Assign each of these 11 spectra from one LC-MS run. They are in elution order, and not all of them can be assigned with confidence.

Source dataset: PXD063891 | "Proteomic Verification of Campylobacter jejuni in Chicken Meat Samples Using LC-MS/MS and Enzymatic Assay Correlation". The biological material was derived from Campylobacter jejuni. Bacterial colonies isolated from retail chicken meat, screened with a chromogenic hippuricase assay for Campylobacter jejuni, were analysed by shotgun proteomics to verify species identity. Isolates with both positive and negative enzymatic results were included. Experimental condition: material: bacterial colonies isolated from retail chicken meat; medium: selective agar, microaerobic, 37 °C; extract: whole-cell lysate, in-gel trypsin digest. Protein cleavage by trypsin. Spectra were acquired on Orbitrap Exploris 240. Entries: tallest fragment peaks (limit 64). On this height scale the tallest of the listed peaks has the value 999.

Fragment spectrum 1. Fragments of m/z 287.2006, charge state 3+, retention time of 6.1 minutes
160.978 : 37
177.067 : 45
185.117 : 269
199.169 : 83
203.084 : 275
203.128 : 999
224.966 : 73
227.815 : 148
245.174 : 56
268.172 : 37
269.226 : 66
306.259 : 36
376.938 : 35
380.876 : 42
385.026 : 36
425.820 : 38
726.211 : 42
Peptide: no reliable match

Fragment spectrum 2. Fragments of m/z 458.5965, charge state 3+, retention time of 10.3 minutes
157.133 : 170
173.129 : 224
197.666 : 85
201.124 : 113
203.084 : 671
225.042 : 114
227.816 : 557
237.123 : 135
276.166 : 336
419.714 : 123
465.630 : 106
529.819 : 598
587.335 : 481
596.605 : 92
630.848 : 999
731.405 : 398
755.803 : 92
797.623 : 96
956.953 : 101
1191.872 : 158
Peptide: LSDSLALRLETR
Chance of being right: 90%
Other possibilities: none in contention
Elemental formula: C58H104N18O20 | Calculated monoisotopic mass: 1372.7674 Da | Precursor error: +0.2 ppm | Explained intensity: 49% | Order not shown by the fragments: S4-E10, T11-R12
Matched peaks: 276.166: y2 | 529.819: y9++ | 587.335: y10++ | 630.848: y11++ | 201.124: b2 | 173.129: a2

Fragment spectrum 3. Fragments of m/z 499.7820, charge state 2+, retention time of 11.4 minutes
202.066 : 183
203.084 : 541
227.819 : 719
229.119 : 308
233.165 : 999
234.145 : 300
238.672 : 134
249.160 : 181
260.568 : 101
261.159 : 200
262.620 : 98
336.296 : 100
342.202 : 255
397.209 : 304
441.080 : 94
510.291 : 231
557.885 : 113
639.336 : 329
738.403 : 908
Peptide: FIVELYSK
Chance of being right: 95%
Other possibilities: none in contention
Elemental formula: C49H75N9O13 | Calculated monoisotopic mass: 997.5484 Da | Precursor error: +1.0 ppm | Explained intensity: 63% | Order not shown by the fragments: F1-I2, S7-K8
Matched peaks: 234.145: y2 | 397.209: y3 | 510.291: y4 | 639.336: y5 | 738.403: y6 | 261.159: b2 | 233.165: a2 | 229.119: internal VE | 342.202: internal IVE

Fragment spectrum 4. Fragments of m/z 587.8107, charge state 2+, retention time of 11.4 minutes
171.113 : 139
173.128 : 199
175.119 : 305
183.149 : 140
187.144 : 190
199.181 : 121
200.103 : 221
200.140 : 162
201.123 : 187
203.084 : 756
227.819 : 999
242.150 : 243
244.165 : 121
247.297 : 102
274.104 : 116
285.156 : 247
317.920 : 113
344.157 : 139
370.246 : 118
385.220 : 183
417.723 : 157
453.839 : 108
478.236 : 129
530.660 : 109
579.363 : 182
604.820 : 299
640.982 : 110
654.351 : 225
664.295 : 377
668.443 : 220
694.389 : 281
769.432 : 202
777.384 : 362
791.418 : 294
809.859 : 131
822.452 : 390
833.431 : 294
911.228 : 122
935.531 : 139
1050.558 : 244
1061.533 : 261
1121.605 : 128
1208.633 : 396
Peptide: IGNLIADAMEK
Chance of being right: 95%
Other possibilities: none in contention
Elemental formula: C50H87N13O17S | Calculated monoisotopic mass: 1173.6064 Da | Precursor error: +0.4 ppm | Explained intensity: 15% | Order not shown by the fragments: A6-D7, A8-K11
Matched peaks: 478.236: y4 | 664.295: y6 | 777.384: y7 | 1061.533: y10 | 171.113: b2 | 285.156: b3

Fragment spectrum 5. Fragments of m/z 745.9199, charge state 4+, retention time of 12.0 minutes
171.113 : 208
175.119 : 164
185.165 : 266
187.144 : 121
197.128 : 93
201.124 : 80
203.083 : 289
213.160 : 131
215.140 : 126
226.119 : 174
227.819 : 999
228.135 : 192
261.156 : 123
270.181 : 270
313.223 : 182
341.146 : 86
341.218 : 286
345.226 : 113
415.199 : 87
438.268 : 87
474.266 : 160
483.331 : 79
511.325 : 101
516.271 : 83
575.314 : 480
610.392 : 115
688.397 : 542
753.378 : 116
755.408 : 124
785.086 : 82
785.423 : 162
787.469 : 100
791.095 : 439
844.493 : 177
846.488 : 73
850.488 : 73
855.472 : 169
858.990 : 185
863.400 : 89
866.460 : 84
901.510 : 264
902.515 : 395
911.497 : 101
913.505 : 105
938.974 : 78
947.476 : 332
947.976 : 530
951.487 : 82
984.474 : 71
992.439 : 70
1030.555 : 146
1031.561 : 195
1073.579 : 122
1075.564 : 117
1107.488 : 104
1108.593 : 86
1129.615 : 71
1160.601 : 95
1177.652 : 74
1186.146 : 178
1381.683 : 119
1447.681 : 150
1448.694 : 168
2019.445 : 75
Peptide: VALGVAVPQDSNISSIEDLKDKTLLLNK
Chance of being right: 90%
Other possibilities: none in contention
Elemental formula: C131H226N34O44 | Calculated monoisotopic mass: 2979.6492 Da | Precursor error: +0.4 ppm | Explained intensity: 18% | Order not shown by the fragments: V1-A2, L3-G4, V5-A6, P8-Q9, D10-I13, S14-L26, N27-K28
Matched peaks: 261.156: y2 | 858.990: y15++ | 1073.579: y19++ | 1186.146: y21++ | 791.095: y21+++ | 171.113: b2 | 341.218: b4 | 511.325: b6 | 610.392: b7 | 313.223: a4 | 483.331: a6

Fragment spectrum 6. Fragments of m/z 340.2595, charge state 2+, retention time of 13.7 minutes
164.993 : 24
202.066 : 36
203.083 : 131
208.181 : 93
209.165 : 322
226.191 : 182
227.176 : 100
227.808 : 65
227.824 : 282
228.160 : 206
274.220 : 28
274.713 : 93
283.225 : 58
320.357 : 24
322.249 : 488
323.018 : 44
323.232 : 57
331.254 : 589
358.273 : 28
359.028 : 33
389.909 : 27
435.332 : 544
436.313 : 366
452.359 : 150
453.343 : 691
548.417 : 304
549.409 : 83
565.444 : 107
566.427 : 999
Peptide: no peptide assigned

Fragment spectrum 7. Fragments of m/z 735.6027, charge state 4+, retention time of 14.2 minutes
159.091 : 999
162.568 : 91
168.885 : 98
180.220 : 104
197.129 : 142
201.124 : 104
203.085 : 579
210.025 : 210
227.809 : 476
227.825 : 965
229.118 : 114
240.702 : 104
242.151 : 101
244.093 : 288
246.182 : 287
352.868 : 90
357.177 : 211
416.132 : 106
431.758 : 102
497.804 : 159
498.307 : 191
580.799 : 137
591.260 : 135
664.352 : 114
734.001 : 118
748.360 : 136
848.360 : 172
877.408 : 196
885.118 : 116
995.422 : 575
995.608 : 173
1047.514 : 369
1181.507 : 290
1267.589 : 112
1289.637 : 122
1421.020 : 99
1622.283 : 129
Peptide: LGYHFDDFWLDQLELGLEHYSDVK
Chance of being right: 90%
Other possibilities: none in contention
Elemental formula: C138H191N31O41 | Calculated monoisotopic mass: 2938.3814 Da | Precursor error: +0.1 ppm | Explained intensity: 50% | Order not shown by the fragments: L1-D7, L10-L13, G16-L17, H19-D22, V23-K24
Matched peaks: 246.182: y2 | 748.360: y6 | 877.408: y7 | 1047.514: y9 | 580.799: y10++ | 1289.637: y11 | 848.360: b7 | 995.422: b8 | 1181.507: b9 | 591.260: b9++ | 201.124: internal LD-CO | 229.118: internal LD | 242.151: internal QL | 244.093: internal DQ | 357.177: internal LDQ | 159.091: imm W

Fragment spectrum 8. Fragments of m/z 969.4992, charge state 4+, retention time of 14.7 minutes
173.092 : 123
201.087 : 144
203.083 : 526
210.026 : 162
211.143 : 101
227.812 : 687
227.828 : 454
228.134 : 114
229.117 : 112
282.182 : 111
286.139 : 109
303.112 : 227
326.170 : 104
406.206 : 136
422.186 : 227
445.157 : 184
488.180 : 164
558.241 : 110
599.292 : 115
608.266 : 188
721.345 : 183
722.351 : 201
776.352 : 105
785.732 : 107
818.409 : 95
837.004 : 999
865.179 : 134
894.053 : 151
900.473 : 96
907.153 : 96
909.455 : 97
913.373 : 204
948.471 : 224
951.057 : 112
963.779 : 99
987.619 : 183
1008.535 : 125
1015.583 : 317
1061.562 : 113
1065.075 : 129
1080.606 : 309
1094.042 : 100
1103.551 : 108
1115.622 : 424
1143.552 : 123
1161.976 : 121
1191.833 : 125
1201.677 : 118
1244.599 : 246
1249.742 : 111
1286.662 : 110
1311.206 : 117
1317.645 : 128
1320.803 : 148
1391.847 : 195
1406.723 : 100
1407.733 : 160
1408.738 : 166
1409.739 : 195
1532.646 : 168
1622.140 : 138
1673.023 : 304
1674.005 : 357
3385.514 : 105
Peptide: GMNFPGGEM[Oxidation]PAAADLGIAEEDIPAIAAYVAKELSAIKK
Chance of being right: 85%
Other possibilities: none in contention
Elemental formula: C172H276N42O55S2 | Calculated monoisotopic mass: 3873.9533 Da | Precursor error: +3.7 ppm | Explained intensity: 32% | Order not shown by the fragments: G1-N3, F4-G16, A18-E19, D21-I22, P23-I25, Y28-V29, A30-K38
Matched peaks: 987.619: y9 | 1249.742: y11 | 1320.803: y12 | 1391.847: y13 | 1673.023: y16 | 837.004: y16++ | 951.057: y18++ | 1015.583: y19++ | 1115.622: y21++ | 303.112: b3 | 1532.646: b16 | 282.182: internal IPA | 286.139: internal DLG | 326.170: internal DIP | 445.157: internal AEED | 488.180: internal PGGEM[Oxidation]

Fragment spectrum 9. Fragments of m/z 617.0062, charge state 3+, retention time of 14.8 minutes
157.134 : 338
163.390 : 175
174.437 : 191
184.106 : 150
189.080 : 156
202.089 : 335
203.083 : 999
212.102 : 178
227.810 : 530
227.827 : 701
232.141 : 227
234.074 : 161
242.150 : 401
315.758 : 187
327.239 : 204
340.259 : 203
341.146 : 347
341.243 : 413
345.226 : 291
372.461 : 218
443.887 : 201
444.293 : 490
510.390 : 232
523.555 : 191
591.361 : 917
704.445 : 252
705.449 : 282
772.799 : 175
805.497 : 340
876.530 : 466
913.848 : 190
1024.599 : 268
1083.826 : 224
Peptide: ALGIPNEMFATLFVIGR
Chance of being right: 99%
Other possibilities: none in contention
Elemental formula: C86H137N21O22S | Calculated monoisotopic mass: 1847.9968 Da | Precursor error: -0.0 ppm | Explained intensity: 38% | Order not shown by the fragments: A1-G3, I4-F9, G16-R17
Matched peaks: 232.141: y2 | 345.226: y3 | 444.293: y4 | 591.361: y5 | 704.445: y6 | 805.497: y7 | 876.530: y8 | 242.150: b3 | 157.134: a2 | 341.146: internal PNE

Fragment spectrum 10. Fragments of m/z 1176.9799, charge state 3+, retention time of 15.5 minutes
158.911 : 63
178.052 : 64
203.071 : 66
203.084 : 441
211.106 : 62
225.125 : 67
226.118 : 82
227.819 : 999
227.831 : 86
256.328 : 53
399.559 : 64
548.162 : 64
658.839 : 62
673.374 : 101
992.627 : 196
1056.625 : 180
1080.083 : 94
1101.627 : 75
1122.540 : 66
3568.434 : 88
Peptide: no confident match

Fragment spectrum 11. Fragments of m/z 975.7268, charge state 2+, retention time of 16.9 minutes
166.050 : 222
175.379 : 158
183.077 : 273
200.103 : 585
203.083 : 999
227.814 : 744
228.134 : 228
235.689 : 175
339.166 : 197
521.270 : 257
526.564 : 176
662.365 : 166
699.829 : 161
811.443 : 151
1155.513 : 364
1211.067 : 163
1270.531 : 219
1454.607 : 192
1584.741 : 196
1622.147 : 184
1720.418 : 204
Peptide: unassigned